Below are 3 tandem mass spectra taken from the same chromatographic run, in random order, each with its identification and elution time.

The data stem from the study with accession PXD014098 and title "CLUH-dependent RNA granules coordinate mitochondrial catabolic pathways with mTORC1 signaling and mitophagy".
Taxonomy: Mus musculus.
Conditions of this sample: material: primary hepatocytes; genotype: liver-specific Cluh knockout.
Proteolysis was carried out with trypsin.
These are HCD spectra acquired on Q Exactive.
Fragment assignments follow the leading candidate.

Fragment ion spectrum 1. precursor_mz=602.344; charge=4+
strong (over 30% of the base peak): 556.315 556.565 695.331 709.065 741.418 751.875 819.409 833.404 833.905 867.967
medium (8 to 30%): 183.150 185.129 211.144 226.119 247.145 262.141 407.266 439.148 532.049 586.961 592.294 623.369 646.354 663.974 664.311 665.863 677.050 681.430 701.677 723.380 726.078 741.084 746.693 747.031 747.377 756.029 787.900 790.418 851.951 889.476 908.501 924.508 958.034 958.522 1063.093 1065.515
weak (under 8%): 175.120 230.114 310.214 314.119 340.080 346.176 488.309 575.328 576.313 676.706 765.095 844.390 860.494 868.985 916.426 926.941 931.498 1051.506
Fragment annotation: 262.14 = y2 +N[Deamidated]K, 488.31 = y4 +II, 665.86 = y11^2+, 723.38 = y12^2+ +D, 787.90 = y13^2+ +E, 851.95 = y14^2+ +K, 958.03 = y16^2+ +VI, 1063.09 = y18^2+ +PL, 709.07 = y18^3+, 532.05 = y18^4+, 741.42 = y19^3+ +P, 556.32 = y19^4+, 765.10 = y20^3+ +A, 185.13 = b2 +LA, 310.21 = internal PLV, 407.27 = internal PPLV, 556.57 = y19^4+ M+1
Shortlist:
1. LAPPLVIKEDEIRESVEIIN[Deamidated]K	98%
tR = 163.4 min

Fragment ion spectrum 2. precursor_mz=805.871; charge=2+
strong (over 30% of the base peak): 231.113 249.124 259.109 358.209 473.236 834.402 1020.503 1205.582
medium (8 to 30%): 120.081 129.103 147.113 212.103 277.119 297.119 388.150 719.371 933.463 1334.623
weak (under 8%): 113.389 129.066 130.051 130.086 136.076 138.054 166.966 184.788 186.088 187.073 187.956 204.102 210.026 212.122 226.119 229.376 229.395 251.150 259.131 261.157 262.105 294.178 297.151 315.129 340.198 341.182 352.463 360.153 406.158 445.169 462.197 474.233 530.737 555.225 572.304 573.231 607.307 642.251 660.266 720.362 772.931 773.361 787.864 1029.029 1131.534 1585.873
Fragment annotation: 147.11 = y1 +K, 261.16 = y2 +N, 358.21 = y3 +P, 473.24 = y4 +D, 572.30 = y5 +V, 719.37 = y6 +F, 834.40 = y7 +D, 933.46 = y8 +V, 1020.50 = y9 +S, 1205.58 = y11 +GQ, 1334.62 = y12 +E, 277.12 = b2 +EF, 406.16 = b3 +E, 129.10 = y1-18, 130.09 = y1-17, 340.20 = y3-18, 341.18 = y3-17, 1131.53 = y10-17, 259.11 = b2-18, 388.15 = b3-18, 445.17 = b4-18, 573.23 = b5-18, 660.27 = b6-18, 249.12 = a2, 186.09 = internal GQ, 187.07 = internal EG, 212.10 = internal PN, 297.12 = internal EGQ-18, 315.13 = internal EGQ, 462.20 = internal FEGQ, 120.08 = Imm-F
Shortlist:
1. EFEGQSVDFVDPNK	99%
tR = 108.2 min

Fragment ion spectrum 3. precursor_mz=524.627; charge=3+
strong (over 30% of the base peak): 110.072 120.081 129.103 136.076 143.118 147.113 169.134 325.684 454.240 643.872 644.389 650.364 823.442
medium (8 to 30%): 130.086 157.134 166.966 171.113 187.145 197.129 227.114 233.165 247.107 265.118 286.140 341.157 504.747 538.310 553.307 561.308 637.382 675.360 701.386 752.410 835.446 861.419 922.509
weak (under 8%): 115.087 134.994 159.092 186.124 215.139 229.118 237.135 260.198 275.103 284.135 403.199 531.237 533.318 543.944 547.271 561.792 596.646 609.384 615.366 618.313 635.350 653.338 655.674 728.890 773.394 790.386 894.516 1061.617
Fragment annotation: 227.11 = y2 +HA, 284.14 = y3 +G, 341.16 = y4 +G, 454.24 = y5 +I, 553.31 = y6 +V, 650.36 = y7 +P, 325.68 = y7^2+, 643.87 = y13^2+, 701.39 = y14^2+ +D, 171.11 = b2 +GL, 286.14 = b3 +D, 823.44 = b8, 922.51 = b9 +V, 635.35 = y13-17^2+, 143.12 = a2, 894.52 = a9, 169.13 = internal VP-28, 197.13 = internal VP, 229.12 = internal LD, 538.31 = internal PARVN, 637.38 = internal PARVNV, 110.07 = Imm-H
Shortlist:
1. GLDPARVNVPVIGGHA	99%
tR = 122.9 min